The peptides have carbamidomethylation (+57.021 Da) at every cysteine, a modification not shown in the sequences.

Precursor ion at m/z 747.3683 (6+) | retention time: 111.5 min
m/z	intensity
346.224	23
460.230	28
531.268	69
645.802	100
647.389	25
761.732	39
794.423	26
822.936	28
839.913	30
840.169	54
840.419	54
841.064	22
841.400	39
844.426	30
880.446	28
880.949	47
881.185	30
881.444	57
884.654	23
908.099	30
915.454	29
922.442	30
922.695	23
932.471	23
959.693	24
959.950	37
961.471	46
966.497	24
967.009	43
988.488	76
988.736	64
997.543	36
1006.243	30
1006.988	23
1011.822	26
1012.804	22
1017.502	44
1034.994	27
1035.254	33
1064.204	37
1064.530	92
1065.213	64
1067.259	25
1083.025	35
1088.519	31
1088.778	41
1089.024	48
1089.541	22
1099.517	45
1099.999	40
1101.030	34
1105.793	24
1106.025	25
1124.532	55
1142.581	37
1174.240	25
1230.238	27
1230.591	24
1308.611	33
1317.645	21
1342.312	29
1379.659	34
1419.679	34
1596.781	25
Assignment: HAAYAWPFYKPVDVEALGLHDYCDIIKHPM[Oxidation]DM[Oxidation]STIKSK - 0.90
Modified residues: oxidation on M30 and oxidation on M32
Chemical formula: C204H304N50O58S3
Intensity explained: 32%
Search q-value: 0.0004
Taxon: Homo sapiens
Fragment assignments: z(3) = 346.224, c(4) = 460.230, c(5) = 531.268, z(11)^2+ = 645.802, z(6) = 647.389, c(20)^3+ = 761.732, z(7) = 794.423, z(14)^2+ = 822.936, z(15)^2+ = 880.446, z(15)^2+ 13C = 880.949, z(15)^2+ 13C2 = 881.444, c(8) = 961.471, c(27)^3+ = 1064.204, c(27)^3+ 13C = 1064.530, z(18)^2+ = 1099.517, c(9) = 1124.532

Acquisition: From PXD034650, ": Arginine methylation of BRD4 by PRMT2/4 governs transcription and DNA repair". Derived from Homo sapiens. The sample: strain: HEK293T; material: Myc-BRD4 immunoprecipitate gel band; genotype: overexpression of Myc-BRD4. Proteins were subjected to digestion with trypsin. The peptide ions were fragmented by ETD; the mass spectrometer was Orbitrap Fusion Lumos.